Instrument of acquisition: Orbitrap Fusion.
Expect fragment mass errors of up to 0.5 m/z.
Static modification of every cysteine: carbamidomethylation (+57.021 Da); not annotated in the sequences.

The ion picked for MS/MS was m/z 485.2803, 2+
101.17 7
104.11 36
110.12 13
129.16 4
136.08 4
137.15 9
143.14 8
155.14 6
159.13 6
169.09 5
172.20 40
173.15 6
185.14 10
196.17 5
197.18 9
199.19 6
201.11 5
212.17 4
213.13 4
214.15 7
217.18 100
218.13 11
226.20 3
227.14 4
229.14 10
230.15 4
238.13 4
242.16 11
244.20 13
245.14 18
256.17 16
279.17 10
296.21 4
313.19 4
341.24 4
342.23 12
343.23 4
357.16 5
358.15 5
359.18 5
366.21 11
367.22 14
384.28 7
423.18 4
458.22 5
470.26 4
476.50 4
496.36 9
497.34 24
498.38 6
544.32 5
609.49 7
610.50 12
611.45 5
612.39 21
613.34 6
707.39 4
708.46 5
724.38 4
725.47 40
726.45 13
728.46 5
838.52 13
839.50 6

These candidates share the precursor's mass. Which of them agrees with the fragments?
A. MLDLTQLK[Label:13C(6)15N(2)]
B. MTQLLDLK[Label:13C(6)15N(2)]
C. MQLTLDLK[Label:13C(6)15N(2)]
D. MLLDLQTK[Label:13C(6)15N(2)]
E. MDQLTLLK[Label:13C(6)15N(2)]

MLLDLQTK[Label:13C(6)15N(2)], candidate D. Totals of matched b and y ions: 6 for A, 4 for B, 3 for C, 9 for D and 3 for E.

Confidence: 0.99
Identified fragments:
137.15 y1-H2O
155.14 y1
217.18 a2
227.14 b2-H2O
238.13 y2-H2O
245.14 b2
256.17 y2
358.15 b3
366.21 y3-H2O
367.22 y3-NH3
384.28 y3
497.34 y4
498.38 y4 iso1
612.39 y5
613.34 y5 iso1
707.39 y6-H2O
708.46 y6-NH3
725.47 y6
726.45 y6 iso1
838.52 y7
839.50 y7 iso1